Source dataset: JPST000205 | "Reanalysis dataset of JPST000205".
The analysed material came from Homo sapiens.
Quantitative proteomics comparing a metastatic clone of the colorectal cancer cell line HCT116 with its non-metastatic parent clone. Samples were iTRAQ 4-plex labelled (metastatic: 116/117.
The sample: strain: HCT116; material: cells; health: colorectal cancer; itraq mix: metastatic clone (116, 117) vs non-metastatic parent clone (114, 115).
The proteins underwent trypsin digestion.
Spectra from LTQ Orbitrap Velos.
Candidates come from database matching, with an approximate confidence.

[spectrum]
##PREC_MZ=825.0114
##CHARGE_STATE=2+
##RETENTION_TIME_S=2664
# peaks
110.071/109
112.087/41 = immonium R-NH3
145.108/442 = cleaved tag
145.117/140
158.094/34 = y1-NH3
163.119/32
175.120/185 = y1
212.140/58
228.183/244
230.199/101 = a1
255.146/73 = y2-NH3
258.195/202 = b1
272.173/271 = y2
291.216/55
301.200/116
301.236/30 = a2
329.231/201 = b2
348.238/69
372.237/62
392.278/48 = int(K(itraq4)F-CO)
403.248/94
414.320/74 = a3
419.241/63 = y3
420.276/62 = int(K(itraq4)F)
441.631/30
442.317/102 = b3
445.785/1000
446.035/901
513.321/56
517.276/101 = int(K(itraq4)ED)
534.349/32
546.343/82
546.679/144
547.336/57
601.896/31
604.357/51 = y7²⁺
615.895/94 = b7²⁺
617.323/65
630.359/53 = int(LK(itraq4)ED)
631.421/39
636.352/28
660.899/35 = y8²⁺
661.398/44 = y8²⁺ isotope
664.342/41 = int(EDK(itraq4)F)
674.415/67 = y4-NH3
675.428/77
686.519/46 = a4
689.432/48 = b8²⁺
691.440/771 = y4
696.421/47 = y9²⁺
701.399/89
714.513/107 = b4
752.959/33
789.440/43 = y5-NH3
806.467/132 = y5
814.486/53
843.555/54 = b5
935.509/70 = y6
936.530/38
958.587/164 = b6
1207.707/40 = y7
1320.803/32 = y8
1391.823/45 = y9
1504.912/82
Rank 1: (itraq4)-LALK(itraq4)EDK(itraq4)FPR, probability 0.99
PTMs: an iTRAQ 4-plex tag on the N-terminus, an iTRAQ 4-plex tag on K4 and an iTRAQ 4-plex tag on K7
Calculated monoisotopic mass: 1648.0037 Da
Mass error: +2.7 ppm
Cleavages seen: 9 of 9
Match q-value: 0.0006
Order taken from the database: none